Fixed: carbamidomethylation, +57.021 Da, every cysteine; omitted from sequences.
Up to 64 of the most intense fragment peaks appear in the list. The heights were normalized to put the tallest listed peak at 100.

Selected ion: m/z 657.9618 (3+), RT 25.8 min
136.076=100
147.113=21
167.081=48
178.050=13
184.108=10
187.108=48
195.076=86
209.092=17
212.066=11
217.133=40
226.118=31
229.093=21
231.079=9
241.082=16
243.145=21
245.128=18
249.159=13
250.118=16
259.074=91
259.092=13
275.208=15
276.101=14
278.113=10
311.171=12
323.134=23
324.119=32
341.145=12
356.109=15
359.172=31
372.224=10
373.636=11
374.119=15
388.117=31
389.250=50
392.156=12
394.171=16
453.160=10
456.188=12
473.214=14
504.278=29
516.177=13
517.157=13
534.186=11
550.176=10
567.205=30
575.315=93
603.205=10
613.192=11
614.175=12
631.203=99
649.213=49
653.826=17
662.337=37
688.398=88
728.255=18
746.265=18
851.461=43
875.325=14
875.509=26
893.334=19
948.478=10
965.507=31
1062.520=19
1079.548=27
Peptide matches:
* QM(+15.99)EEDPFNNYLADNKK (confident)
Molecular formula: C84H126N22O31S
Calculated mass: 1970.8680 Da
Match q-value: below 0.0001
Protein: 30S ribosomal protein S1 (rpsA, B6EIY0)
Residues: 435-450
Species: Aliivibrio salmonicida
Neutral mass: 1970.864 Da
Marked peaks:
136.076=100 immonium Y
147.113=21 y1
167.081=48 unassigned
178.050=13 unassigned
184.108=10 unassigned
187.108=48 unassigned
195.076=86 unassigned
209.092=17 unassigned
212.066=11 unassigned
217.133=40 internal PF-CO
226.118=31 unassigned
229.093=21 internal NN
231.079=9 unassigned
241.082=16 internal EE-H2O
243.145=21 internal NK
245.128=18 internal PF
249.159=13 unassigned
250.118=16 internal NY-CO
259.074=91 b2-NH3
259.092=13 internal EE
275.208=15 y2
276.101=14 b2
278.113=10 internal NY
311.171=12 unassigned
323.134=23 unassigned
324.119=32 unassigned
341.145=12 b3-CH4SO
356.109=15 internal EED-H2O
359.172=31 internal PFN
372.224=10 y3-NH3
373.636=11 unassigned
374.119=15 internal EED
388.117=31 b3-NH3
389.250=50 y3
392.156=12 internal NNY
394.171=16 unassigned
453.160=10 unassigned
456.188=12 unassigned
473.214=14 internal PFNN
504.278=29 y4
516.177=13 b4-H2O
517.157=13 b4-NH3
534.186=11 b4
550.176=10 unassigned
567.205=30 unassigned
575.315=93 y5
603.205=10 unassigned
613.192=11 unassigned
614.175=12 unassigned
631.203=99 b5-H2O
649.213=49 b5
653.826=17 y11-NH3^2
662.337=37 y11^2
688.398=88 y6
728.255=18 b6-H2O
746.265=18 b6
851.461=43 y7
875.325=14 b7-H2O
875.509=26 unassigned
893.334=19 b7
948.478=10 y8-NH3
965.507=31 y8
1062.520=19 y9-NH3
1079.548=27 y9

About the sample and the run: Sample species: Aliivibrio salmonicida LFI1238. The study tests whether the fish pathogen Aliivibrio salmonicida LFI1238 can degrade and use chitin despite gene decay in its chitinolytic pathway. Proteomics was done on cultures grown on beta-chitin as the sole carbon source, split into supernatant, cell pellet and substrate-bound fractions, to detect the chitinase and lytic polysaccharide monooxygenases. Digest: trypsin. Instrument: Q Exactive, HCD.